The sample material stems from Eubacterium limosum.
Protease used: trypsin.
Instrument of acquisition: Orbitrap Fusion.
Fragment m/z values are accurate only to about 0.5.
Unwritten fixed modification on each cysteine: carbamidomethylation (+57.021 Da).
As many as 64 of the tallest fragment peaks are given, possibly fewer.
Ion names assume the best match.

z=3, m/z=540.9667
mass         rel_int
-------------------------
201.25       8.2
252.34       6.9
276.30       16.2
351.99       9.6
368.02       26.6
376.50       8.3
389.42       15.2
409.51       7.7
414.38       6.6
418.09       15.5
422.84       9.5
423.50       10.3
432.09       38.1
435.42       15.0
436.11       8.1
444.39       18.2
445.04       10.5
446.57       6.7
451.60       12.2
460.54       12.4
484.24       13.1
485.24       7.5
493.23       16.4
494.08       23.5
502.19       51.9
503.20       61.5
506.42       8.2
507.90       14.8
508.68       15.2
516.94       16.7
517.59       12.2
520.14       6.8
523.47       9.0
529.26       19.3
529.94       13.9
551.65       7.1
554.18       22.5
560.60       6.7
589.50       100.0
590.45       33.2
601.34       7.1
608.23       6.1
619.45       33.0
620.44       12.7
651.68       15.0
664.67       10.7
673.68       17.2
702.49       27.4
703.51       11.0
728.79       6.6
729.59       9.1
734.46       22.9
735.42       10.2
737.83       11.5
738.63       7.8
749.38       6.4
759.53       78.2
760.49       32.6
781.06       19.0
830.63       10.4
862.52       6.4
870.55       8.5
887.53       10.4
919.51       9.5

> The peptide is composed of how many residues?
The peptide has 14 residues.

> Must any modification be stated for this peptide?
No modifications to list.

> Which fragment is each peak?
y3	389.42
y5	589.50
y6	702.49
y6++	351.99
y7	759.53
y8	887.53
y8++	444.39
y9++	502.19
b4	506.42
b5	619.45
b6	734.46
b6++	368.02
b7	862.52
b7++	432.09
b8	919.51
b8++	460.54
b9++	516.94
b10++	560.60
y8-NH3	870.55
b5-H2O	601.34
b7-H2O++	422.84
b9-H2O++	507.90
y2 or b2	276.30
b12-H2O++ or y12-H2O++	664.67
y12++ or b12++	673.68
y13++ or b13++	737.83
y5 isotope	590.45
b5 isotope	620.44
y6 isotope	703.51
b6 isotope	735.42
y7 isotope	760.49

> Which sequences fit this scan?
FKETIDQGLSLLEK
Posterior probability: 99%

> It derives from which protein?
Alanine--tRNA ligase (alaS, A0AAC9QT51), residues 359 to 372.

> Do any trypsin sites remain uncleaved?
1, namely after K2.